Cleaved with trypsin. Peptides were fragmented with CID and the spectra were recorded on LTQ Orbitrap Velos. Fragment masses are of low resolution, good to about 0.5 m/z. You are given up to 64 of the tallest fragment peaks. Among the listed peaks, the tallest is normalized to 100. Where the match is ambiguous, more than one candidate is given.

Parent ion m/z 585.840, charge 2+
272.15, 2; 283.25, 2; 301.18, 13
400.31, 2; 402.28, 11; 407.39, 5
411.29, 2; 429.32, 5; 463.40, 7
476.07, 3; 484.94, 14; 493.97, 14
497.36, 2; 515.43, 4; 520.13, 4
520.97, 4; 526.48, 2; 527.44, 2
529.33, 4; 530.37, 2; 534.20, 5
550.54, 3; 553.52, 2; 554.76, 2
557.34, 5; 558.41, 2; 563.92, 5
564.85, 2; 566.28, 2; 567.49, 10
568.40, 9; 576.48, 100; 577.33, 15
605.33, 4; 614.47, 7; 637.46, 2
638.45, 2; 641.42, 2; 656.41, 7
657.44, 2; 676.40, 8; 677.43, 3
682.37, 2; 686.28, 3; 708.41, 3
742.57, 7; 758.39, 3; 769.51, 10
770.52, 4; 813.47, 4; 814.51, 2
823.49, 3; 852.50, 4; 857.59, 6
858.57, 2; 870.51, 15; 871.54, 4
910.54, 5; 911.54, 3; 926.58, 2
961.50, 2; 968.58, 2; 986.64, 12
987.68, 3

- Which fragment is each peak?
  301.18 (y3+); 402.28 (y4+); 515.43 (y5+); 614.47 (y6+); 742.57 (y7+); 857.59 (y8+); 986.64 (y9+); 493.97 (y9++); 557.34 (b5+); 656.41 (b6+); 769.51 (b7+); 870.51 (b8+); 411.29 (b4-H2O+); 638.45 (b6-H2O+); 852.50 (b8-H2O+); 529.33 (a5+); 576.48 (precursor-H2O++); 657.44 (b6+ isotope); 770.52 (b7+ isotope); 858.57 (y8+ isotope); 871.54 (b8+ isotope); 987.68 (y9+ isotope)

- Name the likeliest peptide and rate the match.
  AIEDKVITPGK
Match confidence: 99%
Not ruled out: nothing close

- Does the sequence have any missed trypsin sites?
  Missed after K5; count 1.